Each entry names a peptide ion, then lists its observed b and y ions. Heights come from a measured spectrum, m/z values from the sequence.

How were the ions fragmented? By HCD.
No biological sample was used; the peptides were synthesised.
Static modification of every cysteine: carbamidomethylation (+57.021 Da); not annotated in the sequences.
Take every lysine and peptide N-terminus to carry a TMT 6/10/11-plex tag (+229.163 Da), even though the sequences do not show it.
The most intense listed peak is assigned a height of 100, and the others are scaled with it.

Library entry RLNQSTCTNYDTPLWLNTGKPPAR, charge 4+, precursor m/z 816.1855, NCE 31
440.262 [25%] = y4; 652.833 [50%] = b9²⁺; 684.901 [25%] = y10²⁺;
734.364 [25%] = b10²⁺; 789.970 [100%] = y12²⁺; 791.878 [100%] = b11²⁺;
840.493 [50%] = y13²⁺; 842.402 [50%] = b12²⁺; 898.007 [50%] = y14²⁺;
947.470 [25%] = b14²⁺; 1036.560 [75%] = y16²⁺; 1069.632 [25%] = y8

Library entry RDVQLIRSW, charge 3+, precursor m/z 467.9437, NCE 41
193.639 [23%] = b1²⁺; 205.097 [39%] = y1; 251.153 [100%] = b2²⁺;
292.129 [23%] = y2; 364.716 [96%] = b4²⁺; 421.258 [71%] = b5²⁺;
448.230 [25%] = y3; 477.800 [39%] = b6²⁺; 501.298 [16%] = b2;
561.314 [68%] = y4; 599.367 [36%] = b8²⁺; 600.367 [41%] = b3;
674.398 [50%] = y5; 728.425 [23%] = b4; 802.457 [14%] = y6;
841.509 [18%] = b5; 901.525 [21%] = y7

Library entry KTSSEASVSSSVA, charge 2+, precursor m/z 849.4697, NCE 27
189.123 [4%] = y2; 276.155 [1%] = y3; 363.187 [3%] = y4;
450.219 [4%] = y5; 531.813 [6%] = b6²⁺; 575.329 [16%] = b7²⁺;
587.428 [3%] = b1; 624.864 [46%] = b8²⁺; 668.380 [43%] = b9²⁺;
711.896 [41%] = b10²⁺; 755.412 [100%] = b11²⁺; 804.946 [91%] = b12²⁺;
991.582 [3%] = b5; 1062.620 [3%] = b6; 1149.652 [3%] = b7;
1248.720 [7%] = b8; 1335.752 [3%] = b9

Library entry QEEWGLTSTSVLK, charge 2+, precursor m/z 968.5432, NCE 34
358.229 [51%] = b1; 376.276 [100%] = y1; 487.271 [52%] = b2;
489.360 [63%] = y2; 588.428 [18%] = y3; 616.314 [86%] = b3;
675.460 [25%] = y4; 776.508 [20%] = y5; 802.393 [37%] = b4;
859.415 [34%] = b5; 863.540 [28%] = y6; 964.588 [32%] = y7;
972.499 [34%] = b6; 1073.547 [13%] = b7; 1077.672 [9%] = y8;
1134.693 [31%] = y9; 1160.578 [6%] = b8; 1261.626 [4%] = b9;
1320.772 [15%] = y10; 1348.658 [5%] = b10; 1447.727 [4%] = b11;
1449.815 [4%] = y11; 1560.811 [7%] = b12; 1578.858 [6%] = y12

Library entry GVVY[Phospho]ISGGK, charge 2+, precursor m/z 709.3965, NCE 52
287.192 [100%] = b1; 376.276 [12%] = y1; 386.260 [88%] = b2;
433.297 [9%] = y2; 485.328 [48%] = b3; 490.319 [10%] = y3;
577.351 [15%] = y4; 690.435 [4%] = y5; 728.358 [11%] = b4;
841.442 [1%] = b5

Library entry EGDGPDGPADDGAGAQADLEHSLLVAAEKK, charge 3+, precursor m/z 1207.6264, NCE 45
359.213 [27%] = b1; 376.276 [23%] = y1; 416.234 [11%] = b2;
531.261 [100%] = b3; 588.283 [25%] = b4; 685.335 [5%] = b5;
733.534 [22%] = y2; 800.362 [82%] = b6; 857.384 [35%] = b7;
862.576 [12%] = y3; 933.613 [15%] = y4; 954.437 [3%] = b8;
1004.650 [22%] = y5; 1025.474 [7%] = b9; 1103.719 [14%] = y6;
1140.501 [11%] = b10; 1216.803 [10%] = y7; 1255.528 [9%] = b11;
1312.549 [4%] = b12; 1329.887 [3%] = y8; 1383.586 [3%] = b13;
1416.919 [4%] = y9

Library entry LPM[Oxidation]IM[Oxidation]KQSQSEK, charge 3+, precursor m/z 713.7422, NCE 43
343.254 [100%] = b1; 376.276 [35%] = y1; 440.307 [4%] = b2;
505.318 [11%] = y2; 587.342 [2%] = b3; 592.350 [19%] = y3;
646.882 [8%] = y7²⁺; 720.409 [10%] = y4; 807.441 [17%] = y5;
935.500 [7%] = y6; 1292.757 [1%] = y7; 1332.778 [1%] = b7

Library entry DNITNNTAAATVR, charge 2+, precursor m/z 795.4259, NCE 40
175.119 [95%] = y1; 274.187 [15%] = y2; 345.197 [85%] = b1;
375.235 [11%] = y3; 446.272 [11%] = y4; 459.240 [100%] = b2;
517.309 [13%] = y5; 572.324 [58%] = b3; 588.346 [18%] = y6;
673.372 [37%] = b4; 689.394 [13%] = y7; 787.415 [51%] = b5;
803.437 [16%] = y8; 901.458 [30%] = b6; 917.480 [19%] = y9;
1002.505 [17%] = b7; 1018.528 [36%] = y10; 1073.542 [16%] = b8;
1131.612 [12%] = y11; 1144.580 [11%] = b9; 1215.617 [6%] = b10;
1245.655 [40%] = y12; 1316.664 [4%] = b11

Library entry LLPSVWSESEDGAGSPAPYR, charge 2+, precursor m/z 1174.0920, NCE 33
175.119 [6%] = y1; 343.254 [86%] = b1; 435.235 [7%] = y3;
456.338 [100%] = b2; 553.391 [2%] = b3; 603.325 [8%] = y5;
640.423 [11%] = b4; 690.357 [2%] = y6; 739.492 [16%] = b5;
747.378 [4%] = y7; 818.416 [1%] = y8; 875.437 [57%] = y9;
925.571 [6%] = b6; 946.427 [2%] = y18²⁺; 990.464 [5%] = y10;
1012.603 [3%] = b7; 1119.506 [1%] = y11; 1141.646 [4%] = b8;
1206.539 [9%] = y12; 1335.581 [3%] = y13; 1422.613 [10%] = y14;
1472.747 [10%] = b11; 1608.693 [7%] = y15; 1707.761 [2%] = y16;
1891.846 [9%] = y18

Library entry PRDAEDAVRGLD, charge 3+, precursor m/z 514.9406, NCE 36
134.045 [10%] = y1; 242.166 [10%] = b2²⁺; 247.129 [4%] = y2;
299.679 [100%] = b3²⁺; 315.682 [4%] = y6²⁺; 335.198 [4%] = b4²⁺;
399.719 [15%] = b5²⁺; 457.232 [91%] = b6²⁺; 460.251 [10%] = y4;
492.751 [27%] = b7²⁺; 542.285 [18%] = b8²⁺; 559.320 [15%] = y5;
630.357 [61%] = y6; 745.384 [30%] = y7; 874.427 [9%] = y8;
945.464 [28%] = y9; 984.495 [6%] = b7; 1060.491 [4%] = y10